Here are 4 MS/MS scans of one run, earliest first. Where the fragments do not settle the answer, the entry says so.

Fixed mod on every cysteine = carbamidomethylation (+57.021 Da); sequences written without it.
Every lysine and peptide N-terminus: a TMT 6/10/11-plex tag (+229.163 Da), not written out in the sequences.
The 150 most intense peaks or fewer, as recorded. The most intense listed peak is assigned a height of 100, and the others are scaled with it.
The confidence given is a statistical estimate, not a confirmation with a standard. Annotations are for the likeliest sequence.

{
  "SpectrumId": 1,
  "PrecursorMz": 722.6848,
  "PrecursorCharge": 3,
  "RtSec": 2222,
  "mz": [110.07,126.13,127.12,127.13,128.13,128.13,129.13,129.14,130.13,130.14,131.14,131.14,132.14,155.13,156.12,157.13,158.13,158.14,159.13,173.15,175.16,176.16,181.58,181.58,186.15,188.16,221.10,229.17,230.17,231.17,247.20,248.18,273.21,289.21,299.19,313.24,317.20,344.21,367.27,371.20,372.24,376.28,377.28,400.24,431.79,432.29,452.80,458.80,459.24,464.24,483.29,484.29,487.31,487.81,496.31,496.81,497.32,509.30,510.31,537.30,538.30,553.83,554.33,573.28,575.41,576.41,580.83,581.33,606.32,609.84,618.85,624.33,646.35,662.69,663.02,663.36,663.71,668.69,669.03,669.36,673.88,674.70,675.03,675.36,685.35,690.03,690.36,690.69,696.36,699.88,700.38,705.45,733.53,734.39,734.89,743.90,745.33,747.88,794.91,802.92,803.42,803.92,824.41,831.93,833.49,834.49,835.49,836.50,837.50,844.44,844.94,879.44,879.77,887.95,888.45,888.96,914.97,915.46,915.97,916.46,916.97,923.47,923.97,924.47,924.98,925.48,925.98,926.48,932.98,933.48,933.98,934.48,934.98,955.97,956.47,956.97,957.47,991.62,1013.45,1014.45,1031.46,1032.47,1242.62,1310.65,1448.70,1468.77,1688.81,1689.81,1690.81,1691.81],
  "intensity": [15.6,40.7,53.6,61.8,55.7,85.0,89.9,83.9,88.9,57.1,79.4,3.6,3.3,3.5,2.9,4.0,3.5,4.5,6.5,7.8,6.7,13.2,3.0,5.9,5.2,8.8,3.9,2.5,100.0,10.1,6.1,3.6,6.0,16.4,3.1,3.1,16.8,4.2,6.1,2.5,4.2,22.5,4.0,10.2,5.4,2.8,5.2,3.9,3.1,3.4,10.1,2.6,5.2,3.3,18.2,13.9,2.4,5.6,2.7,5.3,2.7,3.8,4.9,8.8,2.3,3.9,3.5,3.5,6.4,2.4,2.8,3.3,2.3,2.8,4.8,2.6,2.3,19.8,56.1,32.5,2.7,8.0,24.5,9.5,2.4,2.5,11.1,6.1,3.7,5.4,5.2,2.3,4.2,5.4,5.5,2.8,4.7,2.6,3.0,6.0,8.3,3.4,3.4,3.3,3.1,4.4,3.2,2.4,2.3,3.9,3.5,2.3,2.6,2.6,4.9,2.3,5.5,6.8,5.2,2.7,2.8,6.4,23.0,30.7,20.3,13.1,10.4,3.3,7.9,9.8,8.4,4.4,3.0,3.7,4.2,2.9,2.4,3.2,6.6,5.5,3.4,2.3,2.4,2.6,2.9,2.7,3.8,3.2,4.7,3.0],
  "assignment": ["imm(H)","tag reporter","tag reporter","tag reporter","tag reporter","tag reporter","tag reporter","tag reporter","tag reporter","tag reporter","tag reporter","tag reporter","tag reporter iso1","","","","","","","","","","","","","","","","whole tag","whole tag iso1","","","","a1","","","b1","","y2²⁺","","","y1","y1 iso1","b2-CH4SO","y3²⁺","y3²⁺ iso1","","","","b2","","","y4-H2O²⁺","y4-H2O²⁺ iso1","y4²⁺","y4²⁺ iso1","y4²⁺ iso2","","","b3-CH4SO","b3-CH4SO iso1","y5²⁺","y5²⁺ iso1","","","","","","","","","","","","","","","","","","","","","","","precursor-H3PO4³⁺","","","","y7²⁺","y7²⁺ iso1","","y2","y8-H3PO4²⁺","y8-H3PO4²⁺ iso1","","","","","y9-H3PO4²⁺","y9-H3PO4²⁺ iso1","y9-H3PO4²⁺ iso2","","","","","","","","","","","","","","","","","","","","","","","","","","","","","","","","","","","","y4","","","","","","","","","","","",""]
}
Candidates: {"SM[Oxidation]HS[Phospho]YEDEEKK": "95%"}
Elemental formula: C81[13C]12H148N18[15N]3O33PS; Calculated mass: 2165.0320 Da; Mass error: +0.2 ppm; Explained intensity: 61%; Bonds covered: 8 of 10; Organism: Plasmodium falciparum

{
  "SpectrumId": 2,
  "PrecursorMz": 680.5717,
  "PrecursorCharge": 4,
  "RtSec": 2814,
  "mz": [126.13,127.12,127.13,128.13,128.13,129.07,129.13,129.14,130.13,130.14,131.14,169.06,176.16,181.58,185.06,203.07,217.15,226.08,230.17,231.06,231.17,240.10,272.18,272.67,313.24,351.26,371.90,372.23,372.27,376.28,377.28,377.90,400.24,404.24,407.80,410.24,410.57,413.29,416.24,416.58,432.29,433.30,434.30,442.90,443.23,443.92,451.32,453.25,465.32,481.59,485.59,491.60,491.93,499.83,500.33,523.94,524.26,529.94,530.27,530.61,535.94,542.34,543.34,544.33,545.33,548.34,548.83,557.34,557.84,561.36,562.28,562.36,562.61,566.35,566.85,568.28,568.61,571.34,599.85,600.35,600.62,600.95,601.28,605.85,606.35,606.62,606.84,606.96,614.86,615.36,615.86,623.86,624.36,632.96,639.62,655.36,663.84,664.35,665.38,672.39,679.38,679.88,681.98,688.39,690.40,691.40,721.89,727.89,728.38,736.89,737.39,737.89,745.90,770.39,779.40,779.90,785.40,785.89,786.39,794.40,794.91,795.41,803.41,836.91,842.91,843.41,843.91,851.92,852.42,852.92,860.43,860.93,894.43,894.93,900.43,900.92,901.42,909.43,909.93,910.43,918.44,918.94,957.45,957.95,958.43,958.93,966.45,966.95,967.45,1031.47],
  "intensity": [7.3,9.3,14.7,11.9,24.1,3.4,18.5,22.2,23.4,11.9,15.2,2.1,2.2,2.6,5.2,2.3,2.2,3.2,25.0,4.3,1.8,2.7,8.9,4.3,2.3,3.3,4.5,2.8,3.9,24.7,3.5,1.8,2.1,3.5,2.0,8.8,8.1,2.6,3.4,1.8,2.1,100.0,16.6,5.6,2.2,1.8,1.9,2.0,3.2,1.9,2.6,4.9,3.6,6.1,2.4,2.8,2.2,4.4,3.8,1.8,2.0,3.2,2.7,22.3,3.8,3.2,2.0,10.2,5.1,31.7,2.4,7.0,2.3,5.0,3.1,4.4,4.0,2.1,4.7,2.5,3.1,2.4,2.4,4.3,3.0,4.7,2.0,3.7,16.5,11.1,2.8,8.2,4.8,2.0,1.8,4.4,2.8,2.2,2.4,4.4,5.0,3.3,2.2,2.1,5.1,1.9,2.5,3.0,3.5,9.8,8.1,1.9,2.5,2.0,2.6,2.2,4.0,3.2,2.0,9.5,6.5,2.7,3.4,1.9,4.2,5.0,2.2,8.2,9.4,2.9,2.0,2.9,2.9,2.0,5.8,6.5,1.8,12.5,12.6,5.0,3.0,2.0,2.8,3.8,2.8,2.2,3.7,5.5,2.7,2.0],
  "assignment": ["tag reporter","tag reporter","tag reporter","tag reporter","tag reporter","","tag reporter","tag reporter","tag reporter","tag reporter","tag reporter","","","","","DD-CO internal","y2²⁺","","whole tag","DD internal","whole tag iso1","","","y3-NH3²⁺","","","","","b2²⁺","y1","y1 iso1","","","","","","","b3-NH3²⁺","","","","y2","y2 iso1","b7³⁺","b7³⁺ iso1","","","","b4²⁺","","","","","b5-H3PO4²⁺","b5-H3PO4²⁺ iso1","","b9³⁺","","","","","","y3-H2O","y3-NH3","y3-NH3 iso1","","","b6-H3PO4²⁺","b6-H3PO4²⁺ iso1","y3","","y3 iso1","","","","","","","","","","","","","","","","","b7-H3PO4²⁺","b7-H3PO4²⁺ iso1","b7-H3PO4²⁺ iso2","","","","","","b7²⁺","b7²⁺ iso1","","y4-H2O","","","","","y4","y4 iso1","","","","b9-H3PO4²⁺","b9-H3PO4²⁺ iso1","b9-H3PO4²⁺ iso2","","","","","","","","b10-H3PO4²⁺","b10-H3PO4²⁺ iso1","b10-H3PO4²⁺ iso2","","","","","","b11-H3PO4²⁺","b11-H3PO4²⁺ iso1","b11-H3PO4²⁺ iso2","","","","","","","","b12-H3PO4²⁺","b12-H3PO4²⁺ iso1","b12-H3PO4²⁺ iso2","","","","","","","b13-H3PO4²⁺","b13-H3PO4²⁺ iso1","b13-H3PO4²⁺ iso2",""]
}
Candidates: {"KRVSS[Phospho]DDEDDDDNEQGK": "90%", "KRVS[Phospho]SDDEDDDDNEQGK": "5%"}
The doubt is over which residue is modified.
Elemental formula: C98[13C]12H179N27[15N]3O47P; Calculated mass: 2718.2590 Da; Mass error: -0.5 ppm; Explained intensity: 67%; Bonds covered: 8 of 16; Organism: Plasmodium falciparum

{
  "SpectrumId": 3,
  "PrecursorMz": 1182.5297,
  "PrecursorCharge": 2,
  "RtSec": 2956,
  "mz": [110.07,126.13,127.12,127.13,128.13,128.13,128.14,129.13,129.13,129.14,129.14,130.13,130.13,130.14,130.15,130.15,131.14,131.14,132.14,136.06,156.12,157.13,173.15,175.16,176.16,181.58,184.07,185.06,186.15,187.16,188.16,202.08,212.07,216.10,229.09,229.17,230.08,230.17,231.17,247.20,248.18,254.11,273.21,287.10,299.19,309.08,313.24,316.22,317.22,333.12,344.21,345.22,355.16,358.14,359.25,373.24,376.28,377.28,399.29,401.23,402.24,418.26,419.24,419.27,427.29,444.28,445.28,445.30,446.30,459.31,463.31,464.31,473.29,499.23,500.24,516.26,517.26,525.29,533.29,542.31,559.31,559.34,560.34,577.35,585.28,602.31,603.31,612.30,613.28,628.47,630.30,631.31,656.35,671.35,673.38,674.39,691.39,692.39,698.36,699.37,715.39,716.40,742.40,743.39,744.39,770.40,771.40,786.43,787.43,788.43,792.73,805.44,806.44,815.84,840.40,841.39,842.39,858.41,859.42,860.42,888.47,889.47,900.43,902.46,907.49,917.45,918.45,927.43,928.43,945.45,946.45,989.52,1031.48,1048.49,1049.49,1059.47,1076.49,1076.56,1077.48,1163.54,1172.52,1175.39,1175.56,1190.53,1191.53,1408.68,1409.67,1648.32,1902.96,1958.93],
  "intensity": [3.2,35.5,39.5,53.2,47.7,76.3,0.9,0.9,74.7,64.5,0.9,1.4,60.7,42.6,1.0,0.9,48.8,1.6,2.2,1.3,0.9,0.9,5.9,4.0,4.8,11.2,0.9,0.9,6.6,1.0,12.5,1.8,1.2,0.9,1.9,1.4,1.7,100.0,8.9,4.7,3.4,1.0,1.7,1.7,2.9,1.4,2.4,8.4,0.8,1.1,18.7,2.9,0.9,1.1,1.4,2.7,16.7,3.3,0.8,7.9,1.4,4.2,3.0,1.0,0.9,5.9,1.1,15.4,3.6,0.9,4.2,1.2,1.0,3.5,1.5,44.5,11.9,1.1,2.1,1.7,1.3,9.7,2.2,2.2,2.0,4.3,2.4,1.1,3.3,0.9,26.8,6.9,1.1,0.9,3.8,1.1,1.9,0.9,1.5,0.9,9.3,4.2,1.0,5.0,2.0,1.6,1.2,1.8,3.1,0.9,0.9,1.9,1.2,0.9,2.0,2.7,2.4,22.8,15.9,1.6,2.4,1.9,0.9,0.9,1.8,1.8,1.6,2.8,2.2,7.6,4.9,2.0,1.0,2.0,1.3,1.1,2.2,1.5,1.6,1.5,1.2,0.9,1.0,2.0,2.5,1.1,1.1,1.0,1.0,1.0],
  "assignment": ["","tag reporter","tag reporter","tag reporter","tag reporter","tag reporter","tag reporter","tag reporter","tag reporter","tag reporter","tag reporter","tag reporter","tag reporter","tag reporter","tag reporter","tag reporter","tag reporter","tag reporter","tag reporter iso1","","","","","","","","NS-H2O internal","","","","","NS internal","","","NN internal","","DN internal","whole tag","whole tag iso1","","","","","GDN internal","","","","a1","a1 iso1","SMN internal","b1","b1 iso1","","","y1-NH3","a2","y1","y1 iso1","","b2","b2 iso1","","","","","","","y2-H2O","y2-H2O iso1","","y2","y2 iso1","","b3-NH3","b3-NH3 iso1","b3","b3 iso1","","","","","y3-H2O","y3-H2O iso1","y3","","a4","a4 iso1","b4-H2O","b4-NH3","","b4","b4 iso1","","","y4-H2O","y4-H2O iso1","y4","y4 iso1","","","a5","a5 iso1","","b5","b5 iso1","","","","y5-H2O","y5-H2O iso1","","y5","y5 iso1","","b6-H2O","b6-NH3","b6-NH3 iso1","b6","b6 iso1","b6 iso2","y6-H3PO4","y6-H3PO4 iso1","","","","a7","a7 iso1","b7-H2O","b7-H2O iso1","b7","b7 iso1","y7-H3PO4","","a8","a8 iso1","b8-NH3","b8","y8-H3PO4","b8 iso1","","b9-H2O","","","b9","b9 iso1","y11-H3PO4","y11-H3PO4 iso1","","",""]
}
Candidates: {"NGDNIDSMNSTT[Phospho]NNNSK": "60%", "NGDNIDSMNST[Phospho]TNNNSK": "25%", "NGDNIDSMNS[Phospho]TTNNNSK": "15%"}
The doubt is over which residue is modified.
Organism: Plasmodium falciparum

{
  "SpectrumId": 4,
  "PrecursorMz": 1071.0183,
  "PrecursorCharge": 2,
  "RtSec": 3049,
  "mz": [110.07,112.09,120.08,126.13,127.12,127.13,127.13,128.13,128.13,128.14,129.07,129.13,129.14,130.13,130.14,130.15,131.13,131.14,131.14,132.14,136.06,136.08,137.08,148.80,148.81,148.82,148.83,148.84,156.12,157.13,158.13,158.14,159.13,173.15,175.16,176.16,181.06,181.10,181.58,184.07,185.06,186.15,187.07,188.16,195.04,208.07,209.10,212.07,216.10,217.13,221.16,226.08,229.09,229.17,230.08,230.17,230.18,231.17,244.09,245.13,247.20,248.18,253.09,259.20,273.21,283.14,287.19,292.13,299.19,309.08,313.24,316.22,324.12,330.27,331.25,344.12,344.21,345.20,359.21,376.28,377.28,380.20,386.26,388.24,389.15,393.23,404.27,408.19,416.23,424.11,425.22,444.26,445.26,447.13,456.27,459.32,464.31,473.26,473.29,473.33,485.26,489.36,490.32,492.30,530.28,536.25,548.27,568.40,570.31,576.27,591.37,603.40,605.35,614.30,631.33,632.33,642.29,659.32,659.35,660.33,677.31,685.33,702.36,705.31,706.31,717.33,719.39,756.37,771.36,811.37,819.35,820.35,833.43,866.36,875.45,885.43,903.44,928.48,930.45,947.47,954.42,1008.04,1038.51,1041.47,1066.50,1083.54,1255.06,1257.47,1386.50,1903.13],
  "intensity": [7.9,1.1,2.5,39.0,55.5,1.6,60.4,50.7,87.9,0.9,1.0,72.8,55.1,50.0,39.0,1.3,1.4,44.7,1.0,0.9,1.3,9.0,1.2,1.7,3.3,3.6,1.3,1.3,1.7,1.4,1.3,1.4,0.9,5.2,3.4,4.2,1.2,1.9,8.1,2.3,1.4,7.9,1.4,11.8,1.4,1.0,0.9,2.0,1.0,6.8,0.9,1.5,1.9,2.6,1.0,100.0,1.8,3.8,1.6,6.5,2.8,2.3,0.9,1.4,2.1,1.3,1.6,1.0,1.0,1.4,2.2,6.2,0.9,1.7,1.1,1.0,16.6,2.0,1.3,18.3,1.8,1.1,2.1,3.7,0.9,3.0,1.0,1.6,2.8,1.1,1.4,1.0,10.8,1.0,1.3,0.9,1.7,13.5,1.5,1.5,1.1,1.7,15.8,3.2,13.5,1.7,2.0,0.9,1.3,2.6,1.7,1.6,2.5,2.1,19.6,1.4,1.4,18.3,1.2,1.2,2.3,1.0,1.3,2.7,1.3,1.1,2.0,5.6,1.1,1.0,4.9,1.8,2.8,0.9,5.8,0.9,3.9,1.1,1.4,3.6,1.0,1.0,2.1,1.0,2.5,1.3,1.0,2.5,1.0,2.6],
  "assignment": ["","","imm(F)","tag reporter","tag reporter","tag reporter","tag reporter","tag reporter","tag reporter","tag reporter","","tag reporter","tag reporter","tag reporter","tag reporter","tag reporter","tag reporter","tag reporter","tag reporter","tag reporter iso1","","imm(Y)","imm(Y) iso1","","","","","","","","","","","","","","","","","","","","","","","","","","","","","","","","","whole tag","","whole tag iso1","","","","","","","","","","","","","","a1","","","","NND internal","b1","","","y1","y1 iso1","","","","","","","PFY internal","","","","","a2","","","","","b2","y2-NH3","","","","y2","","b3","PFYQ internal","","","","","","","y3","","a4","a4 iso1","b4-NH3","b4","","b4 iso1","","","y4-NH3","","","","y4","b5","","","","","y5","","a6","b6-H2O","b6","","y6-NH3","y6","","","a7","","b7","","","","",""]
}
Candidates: {"NEGEPFYQNNNDNK": "99%"}
Elemental formula: C86[13C]8H139N23[15N]2O32; Calculated mass: 2140.0227 Da; Mass error: -0.3 ppm; Explained intensity: 80%; Bonds covered: 13 of 13; Organism: Plasmodium falciparum

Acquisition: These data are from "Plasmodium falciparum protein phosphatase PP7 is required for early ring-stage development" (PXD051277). This sample is of Plasmodium falciparum 3D7 origin. Experimental condition: strain: 3D7 DiCre PP7-HA:loxP; material: schizonts (saponin-lysed parasite pellet); medium: RPMI 1640 with Albumax II in human erythrocytes; extract: SMOAC phosphopeptide enrichment, basic reversed-phase fractionation; tmt channels: vehicle (DMSO) vs rapamycin-induced PP7 disruption, 5 each; fraction: fraction 4. For digestion, trypsin was used. For these measurements the instrument was Orbitrap Eclipse and fragmentation was done by HCD.